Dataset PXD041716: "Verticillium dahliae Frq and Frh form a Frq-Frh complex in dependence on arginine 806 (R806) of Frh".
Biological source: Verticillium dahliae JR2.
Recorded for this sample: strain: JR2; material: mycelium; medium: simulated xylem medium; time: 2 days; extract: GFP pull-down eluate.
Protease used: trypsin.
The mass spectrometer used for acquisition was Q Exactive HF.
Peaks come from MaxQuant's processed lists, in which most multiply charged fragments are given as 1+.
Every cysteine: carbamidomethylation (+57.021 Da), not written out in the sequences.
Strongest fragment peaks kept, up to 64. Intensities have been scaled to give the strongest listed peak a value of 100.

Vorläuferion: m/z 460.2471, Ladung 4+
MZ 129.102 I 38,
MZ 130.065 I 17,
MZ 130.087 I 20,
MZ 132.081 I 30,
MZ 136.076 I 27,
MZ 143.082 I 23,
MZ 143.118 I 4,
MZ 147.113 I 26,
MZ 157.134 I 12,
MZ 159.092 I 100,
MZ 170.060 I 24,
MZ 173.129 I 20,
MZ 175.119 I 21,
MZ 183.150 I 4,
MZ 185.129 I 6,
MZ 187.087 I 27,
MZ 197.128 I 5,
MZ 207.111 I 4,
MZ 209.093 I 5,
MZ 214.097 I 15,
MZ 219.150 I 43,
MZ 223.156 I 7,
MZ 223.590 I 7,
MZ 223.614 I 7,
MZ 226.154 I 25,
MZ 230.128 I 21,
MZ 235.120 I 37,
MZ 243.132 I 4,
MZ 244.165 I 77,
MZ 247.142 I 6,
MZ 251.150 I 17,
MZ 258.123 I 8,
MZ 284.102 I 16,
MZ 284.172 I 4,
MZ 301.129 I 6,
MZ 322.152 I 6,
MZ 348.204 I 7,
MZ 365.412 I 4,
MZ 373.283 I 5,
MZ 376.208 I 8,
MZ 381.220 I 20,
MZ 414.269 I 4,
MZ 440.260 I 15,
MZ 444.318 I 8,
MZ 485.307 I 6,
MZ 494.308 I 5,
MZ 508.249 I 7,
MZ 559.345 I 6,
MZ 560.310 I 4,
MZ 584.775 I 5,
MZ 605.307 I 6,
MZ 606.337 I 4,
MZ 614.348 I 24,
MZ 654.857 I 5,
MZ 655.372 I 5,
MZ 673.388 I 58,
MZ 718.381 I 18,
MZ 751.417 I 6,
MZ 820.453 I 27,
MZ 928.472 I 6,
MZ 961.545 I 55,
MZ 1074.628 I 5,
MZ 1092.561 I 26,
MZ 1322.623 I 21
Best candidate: AAWNSPHLPIHEAGLPK
ID confidence: confident, 99%
Other contenders: none
PTMs: none
Error: -2.3 ppm
Order not fixed by the main ion series: W3-H7, P9-I10, G14-L15
Peaks accounted for:
W immonium: 159.092
y(2): 244.165
y(9): 961.545
y(1)-H2O: 129.102
y(1): 147.113
y(2)-H2O: 226.154
y(6): 614.348
b(2): 143.082
y(1)-NH3: 130.087
y(7) 2+: 376.208
int PHL: 348.204
int SPH: 322.152
y(7): 751.417
y(5): 485.307
int PIHEAG: 605.307
y(10): 1074.628
y(4): 414.269